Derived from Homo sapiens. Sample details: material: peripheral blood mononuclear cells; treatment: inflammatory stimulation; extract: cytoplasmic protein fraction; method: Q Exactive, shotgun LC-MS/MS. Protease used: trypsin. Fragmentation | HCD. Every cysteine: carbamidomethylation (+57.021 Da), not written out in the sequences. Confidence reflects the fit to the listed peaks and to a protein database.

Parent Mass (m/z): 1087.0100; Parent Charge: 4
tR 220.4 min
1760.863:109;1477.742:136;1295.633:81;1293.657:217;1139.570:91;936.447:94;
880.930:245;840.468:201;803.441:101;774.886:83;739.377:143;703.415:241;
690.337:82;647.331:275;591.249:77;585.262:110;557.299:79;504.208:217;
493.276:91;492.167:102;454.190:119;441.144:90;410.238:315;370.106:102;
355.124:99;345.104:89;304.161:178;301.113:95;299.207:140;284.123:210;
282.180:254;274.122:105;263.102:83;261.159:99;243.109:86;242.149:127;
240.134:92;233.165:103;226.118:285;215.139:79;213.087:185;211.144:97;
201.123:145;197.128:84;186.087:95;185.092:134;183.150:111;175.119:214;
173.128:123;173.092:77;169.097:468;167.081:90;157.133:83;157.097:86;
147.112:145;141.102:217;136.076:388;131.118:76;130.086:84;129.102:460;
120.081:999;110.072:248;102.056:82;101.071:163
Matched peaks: 147.112 = y1, 493.276 = y4, 703.415 = y6, 840.468 = y7, 1139.570 = y10, 1293.657 = y12, 647.331 = y12^2, 1477.742 = y14, 739.377 = y14^2, 774.886 = y15^2, 1760.863 = y17, 880.930 = y17^2, 186.087 = b2, 243.109 = b3, 585.262 = b6, 129.102 = y1-H2O, 130.086 = y1-NH3, 201.123 = y2-NH3, 936.447 = y18-NH3^2, 355.124 = b4-NH3, 454.190 = b5-NH3, 141.102 = int. PA-CO, 157.097 = int. PS-CO, 167.081 = int. PS-H2O, 169.097 = int. PA, 183.150 = int. PL-CO, 185.092 = int. PS, 211.144 = int. PL, 213.087 = int. PD, 226.118 = int. PQ, 233.165 = int. FL-CO, 242.149 = int. LQ, 261.159 = int. FL, 263.102 = int. FD, 282.180 = int. PAL, 284.123 = int. PDA, 301.113 = int. NGE, 345.104 = int. DND, 410.238 = int. PALQ, 504.208 = int. PQYD, 591.249 = int. PGPSDH, 101.071 = Q immonium, 102.056 = E immonium, 110.072 = H immonium, 120.081 = F immonium, 136.076 = Y immonium
Assignment: ANGEVNPQYDSTFLFDNDFPALQPDAPSPGPSDHPLFQAK with an M+1 precursor (probable, 85%)
Chemical formula: C196H279N49O64 | Matched intensity: 82% | Protein match: Galactose-1-phosphate uridylyltransferase (GALT, P07902) | Position in protein: 81-120 | Organism: Homo sapiens | Residues whose order the peaks leave open: A1-N2, E4-N6, P7-Q23, P24-D25, P27-S28, P29-G30, P31-D33, P35-L36, F37-A39